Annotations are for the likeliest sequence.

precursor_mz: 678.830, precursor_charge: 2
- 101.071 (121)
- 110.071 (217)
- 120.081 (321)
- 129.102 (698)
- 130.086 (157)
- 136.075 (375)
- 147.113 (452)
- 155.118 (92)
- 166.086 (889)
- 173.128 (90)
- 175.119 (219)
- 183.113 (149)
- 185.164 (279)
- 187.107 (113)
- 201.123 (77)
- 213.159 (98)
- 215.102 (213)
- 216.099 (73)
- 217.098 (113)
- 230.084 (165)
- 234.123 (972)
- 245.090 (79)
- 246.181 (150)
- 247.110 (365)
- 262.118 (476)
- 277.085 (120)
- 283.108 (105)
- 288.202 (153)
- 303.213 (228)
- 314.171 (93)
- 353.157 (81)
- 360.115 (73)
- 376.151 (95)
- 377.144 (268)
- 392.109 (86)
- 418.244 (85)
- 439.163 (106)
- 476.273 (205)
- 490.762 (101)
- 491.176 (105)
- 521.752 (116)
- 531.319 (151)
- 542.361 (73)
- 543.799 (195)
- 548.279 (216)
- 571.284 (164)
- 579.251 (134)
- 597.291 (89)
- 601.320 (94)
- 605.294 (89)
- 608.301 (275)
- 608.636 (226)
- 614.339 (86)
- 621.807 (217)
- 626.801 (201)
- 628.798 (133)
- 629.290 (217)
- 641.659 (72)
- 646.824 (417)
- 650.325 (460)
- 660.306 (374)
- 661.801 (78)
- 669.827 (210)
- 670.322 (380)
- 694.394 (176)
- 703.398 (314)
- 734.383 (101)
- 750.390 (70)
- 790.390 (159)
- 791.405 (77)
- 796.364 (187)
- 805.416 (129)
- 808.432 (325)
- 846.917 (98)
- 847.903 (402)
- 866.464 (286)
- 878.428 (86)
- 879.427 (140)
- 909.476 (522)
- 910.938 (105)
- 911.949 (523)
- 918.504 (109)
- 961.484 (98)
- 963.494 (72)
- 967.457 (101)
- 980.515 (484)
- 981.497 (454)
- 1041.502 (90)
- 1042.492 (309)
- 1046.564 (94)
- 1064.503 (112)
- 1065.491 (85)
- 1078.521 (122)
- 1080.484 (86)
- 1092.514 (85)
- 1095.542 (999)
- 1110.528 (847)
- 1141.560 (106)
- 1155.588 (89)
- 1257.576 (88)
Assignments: 147.113 [y1 +K], 303.213 [y2 +R], 418.244 [y3 +D], 531.319 [y4 +I], 694.394 [y5 +Y], 808.432 [y6 +N], 909.476 [y7 +T], 980.515 [y8 +A], 490.762 [y8(2+)], 1095.542 [y9 +D], 548.279 [y9(2+)], 621.807 [y10(2+) +F], 262.118 [b2 +NF], 377.144 [b3 +D], 129.102 [y1-H2O], 130.086 [y1-NH3], 791.405 [y6-NH3], 963.494 [y8-NH3], 1078.521 [y9-NH3], 245.090 [b2-NH3], 360.115 [b3-NH3], 234.123 [a2], 669.827 [prec-H2O(2+)], 670.322 [prec-NH3(2+)], 120.081 [imm(F)], 136.075 [imm(Y)]
ID: NFDATNYIDRK
Estimated confidence: 0.99
Other contenders: -
Mods: none
Theoretical neutral mass: 1355.6470 Da
Explained intensity: 38%
Bond coverage: 10 of 10
Taxon: Bacteroides intestinalis
Observed mass: 1355.645 Da
Order not shown by the fragments: none

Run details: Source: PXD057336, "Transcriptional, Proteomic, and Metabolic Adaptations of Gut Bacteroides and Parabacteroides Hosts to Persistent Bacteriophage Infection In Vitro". enzyme=trypsin. Instrument and fragmentation method: Orbitrap Exploris 480, HCD.